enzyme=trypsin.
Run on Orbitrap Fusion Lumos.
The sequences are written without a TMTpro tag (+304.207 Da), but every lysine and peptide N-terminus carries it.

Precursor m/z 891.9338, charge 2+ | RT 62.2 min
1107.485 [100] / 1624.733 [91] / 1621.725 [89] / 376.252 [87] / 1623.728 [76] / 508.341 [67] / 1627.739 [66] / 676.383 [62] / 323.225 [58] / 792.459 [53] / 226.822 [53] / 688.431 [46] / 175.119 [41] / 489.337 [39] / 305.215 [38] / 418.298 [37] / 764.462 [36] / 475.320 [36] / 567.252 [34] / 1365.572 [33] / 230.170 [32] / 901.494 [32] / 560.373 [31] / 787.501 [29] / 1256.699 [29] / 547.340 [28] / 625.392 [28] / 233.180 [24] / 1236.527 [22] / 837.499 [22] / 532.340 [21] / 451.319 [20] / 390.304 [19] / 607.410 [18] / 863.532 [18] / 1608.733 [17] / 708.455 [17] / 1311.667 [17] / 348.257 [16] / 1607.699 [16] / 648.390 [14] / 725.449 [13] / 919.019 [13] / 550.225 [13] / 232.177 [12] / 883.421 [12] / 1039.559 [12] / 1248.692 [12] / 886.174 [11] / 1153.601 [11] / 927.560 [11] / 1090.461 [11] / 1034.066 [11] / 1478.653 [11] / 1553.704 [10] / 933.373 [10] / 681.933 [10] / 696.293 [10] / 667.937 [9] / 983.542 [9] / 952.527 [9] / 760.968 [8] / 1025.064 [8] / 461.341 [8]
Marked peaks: 175.119 = y1, 305.215 = tag ion, 390.304 = a1, 418.298 = b1, 547.340 = b2, 550.225 = y4-NH3, 567.252 = y4, 648.390 = a3, 676.383 = b3, 696.293 = y5, 883.421 = parent-NH3²⁺, 901.494 = b5, 1090.461 = y8-NH3, 1107.485 = y8, 1236.527 = y9, 1365.572 = y10
Likeliest peptide: IEEPQWENYDR 99%
Error: -0.8 ppm
Intensity explained: 27%
Bond coverage: 7 of 10
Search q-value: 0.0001
Order not shown by the fragments: P4-Q5, N8-D10